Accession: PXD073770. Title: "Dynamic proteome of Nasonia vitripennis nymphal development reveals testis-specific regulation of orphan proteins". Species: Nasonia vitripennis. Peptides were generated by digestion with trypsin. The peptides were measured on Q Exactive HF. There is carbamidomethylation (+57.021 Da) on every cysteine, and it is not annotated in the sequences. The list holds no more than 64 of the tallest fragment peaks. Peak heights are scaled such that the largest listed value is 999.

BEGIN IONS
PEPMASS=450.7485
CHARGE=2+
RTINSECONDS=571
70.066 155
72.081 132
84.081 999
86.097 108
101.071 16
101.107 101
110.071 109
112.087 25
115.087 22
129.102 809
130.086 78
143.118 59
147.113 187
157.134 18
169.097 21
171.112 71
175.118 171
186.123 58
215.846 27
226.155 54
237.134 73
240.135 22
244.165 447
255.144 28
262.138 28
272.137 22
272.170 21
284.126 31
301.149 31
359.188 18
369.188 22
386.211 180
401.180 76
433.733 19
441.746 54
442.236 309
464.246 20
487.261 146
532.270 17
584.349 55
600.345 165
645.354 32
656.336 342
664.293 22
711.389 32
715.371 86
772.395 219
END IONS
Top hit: KGDLTPNR
Posterior probability: 99%
PTMs: none
Share of listed intensity explained: 51%
Backbone bonds with an ion: 6 of 7
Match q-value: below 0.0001
Protein match: Uncharacterized protein (A0A7M7QQB5)
Location: 672-679
Observed mass: 899.482 Da
Residues the ladder does not order: P6-N7
Fragment ions:
P immonium	70.066
K-NH3 immonium	84.081
L/I immonium	86.097
a1+	101.107
R-NH3 immonium	112.087
b2-NH3+	169.097
y1+	175.118
b2+	186.123
y2-NH3+	272.137
b3-NH3+	284.126
b3+	301.149
y3-NH3+	369.188
y3+	386.211
parent-H2O++	441.746
parent-NH3++	442.236
y4+	487.261
y5+	600.345
y6+	715.371
y7+	772.395